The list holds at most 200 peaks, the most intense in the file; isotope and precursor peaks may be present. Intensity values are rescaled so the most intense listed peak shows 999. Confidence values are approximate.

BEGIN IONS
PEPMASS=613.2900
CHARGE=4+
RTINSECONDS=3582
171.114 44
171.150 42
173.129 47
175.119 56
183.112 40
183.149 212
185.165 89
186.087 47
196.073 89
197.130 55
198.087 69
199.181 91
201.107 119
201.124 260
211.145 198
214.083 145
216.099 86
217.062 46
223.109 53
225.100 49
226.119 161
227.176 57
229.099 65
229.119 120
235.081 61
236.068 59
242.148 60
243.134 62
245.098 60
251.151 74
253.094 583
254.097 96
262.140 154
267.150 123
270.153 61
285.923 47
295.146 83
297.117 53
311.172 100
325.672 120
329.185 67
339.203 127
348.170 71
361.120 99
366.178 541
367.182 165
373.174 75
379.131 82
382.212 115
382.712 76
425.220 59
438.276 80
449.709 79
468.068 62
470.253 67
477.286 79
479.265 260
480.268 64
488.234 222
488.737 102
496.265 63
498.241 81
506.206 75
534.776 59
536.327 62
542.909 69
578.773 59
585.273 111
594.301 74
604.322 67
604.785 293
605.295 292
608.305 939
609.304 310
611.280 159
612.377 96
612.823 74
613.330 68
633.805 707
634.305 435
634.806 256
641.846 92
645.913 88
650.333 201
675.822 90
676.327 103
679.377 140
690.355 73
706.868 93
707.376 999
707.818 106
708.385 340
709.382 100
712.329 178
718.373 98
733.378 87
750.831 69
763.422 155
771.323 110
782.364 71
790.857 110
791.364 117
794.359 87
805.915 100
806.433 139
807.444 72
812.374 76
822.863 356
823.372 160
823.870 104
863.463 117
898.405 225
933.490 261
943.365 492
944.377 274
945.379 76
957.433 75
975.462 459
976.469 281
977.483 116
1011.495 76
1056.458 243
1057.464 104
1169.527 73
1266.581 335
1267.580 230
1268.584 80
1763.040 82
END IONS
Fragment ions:
ion	m/z
y(2)	262.14
y(4)	506.21
y(6)	771.32
y(8)	943.37
y(9)	1056.46
y(10)	1169.53
y(10)^2	585.27
y(11)	1266.58
y(11)^2	633.81
y(13)^2	750.83
y(14)^2	794.36
y(15)^2	822.86
b(2)	253.09
b(3)	366.18
b(4)	479.27
b(5)	608.31
b(6)	707.38
b(7)	806.43
b(8)	863.46
y(3)-H2O	373.17
y(4)-NH3^2	245.10
b(2)-H2O	235.08
b(3)-H2O	348.17
a(2)	225.10
a(6)	679.38
int IG	171.11
int PL-CO	183.15
int II-CO	199.18
int EV-CO	201.12
int PL	211.15
int II	227.18
int EV	229.12
int IE	243.13
int HI	251.15
int GSSM[+15.9949]	379.13
b(2)+i	254.10
b(3)+i	367.18
b(4)+i	480.27
b(5)+i	609.30
y(11)^2+i	634.31
y(11)^2+2i	634.81
b(6)+i	708.39
b(6)+2i	709.38
y(9)+i	1057.46
y(11)+i	1267.58
y(11)+2i	1268.58
Likeliest peptide: DHIIEVVGSSM[+15.9949]PLIGDHQDEDK (confidence 90%)
Modified residues: oxidation on M11; Formula: C103H164N28O39S; Calculated monoisotopic mass: 2449.1431 Da; Error: -5.0 ppm; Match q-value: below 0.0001; Source protein: Synapsin-1 (Syn1, O88935); Residues: 382-403; Species: Mus musculus; Order taken from the database: D1-H2, S10-M11, G15-D16, H17-Q18, D19-E20, D21-K22

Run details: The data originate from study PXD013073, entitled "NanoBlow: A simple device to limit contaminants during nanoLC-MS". Sampled organism(s): Mus musculus. Experimental condition: material: brain tryptic digest; dose: 100 ng peptide injected. Digestion: trypsin. Fragmentation: HCD; instrument: Q Exactive.